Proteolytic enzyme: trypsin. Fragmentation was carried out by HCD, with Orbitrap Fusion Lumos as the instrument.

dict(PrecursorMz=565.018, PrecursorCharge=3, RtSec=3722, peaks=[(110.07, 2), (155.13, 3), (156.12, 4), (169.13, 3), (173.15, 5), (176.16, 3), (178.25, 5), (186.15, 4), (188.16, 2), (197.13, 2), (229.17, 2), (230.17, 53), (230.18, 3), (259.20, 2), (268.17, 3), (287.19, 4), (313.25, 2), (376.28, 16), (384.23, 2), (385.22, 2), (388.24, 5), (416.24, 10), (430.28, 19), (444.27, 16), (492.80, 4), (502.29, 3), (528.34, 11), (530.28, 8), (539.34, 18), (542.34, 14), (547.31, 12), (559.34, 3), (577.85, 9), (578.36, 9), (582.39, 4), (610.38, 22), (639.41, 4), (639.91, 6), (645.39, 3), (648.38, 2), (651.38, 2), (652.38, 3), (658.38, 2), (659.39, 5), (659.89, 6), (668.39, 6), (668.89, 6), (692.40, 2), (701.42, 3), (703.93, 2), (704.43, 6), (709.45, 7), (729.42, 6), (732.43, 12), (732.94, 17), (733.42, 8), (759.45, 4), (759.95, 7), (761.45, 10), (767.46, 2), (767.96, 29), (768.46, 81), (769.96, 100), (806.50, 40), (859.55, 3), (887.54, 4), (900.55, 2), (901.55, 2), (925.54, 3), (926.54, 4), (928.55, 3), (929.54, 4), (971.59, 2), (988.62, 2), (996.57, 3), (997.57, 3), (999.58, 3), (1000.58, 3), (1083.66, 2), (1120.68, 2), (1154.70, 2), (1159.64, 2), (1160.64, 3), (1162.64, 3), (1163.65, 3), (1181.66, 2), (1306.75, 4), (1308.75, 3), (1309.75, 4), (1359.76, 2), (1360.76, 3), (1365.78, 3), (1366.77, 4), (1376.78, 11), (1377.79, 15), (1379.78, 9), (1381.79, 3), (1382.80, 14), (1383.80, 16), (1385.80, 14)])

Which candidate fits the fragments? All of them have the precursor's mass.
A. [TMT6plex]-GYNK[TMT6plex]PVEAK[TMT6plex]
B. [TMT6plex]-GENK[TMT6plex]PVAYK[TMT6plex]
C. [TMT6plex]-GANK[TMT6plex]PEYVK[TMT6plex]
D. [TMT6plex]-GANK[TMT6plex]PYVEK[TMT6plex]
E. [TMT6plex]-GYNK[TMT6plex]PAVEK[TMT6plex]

B

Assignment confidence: 99%
Annotated peaks:
230.17: cleaved tag
259.20: a1
268.17: internal PVA
287.19: b1
376.28: y1
388.24: a2
416.24: b2
444.27: b4²⁺
492.80: b5²⁺
502.29: a3
530.28: b3
539.34: y2
542.34: b6²⁺
559.34: parent-NH3³⁺
577.85: b7²⁺
578.36: b7²⁺+i
582.39: y6²⁺
610.38: y3
639.41: y7²⁺
639.91: y7²⁺+i
659.39: b8²⁺
659.89: b8²⁺+i
703.93: y8²⁺
709.45: y4
806.50: y5
859.55: a4
887.54: b4
1083.66: b6
1154.70: b7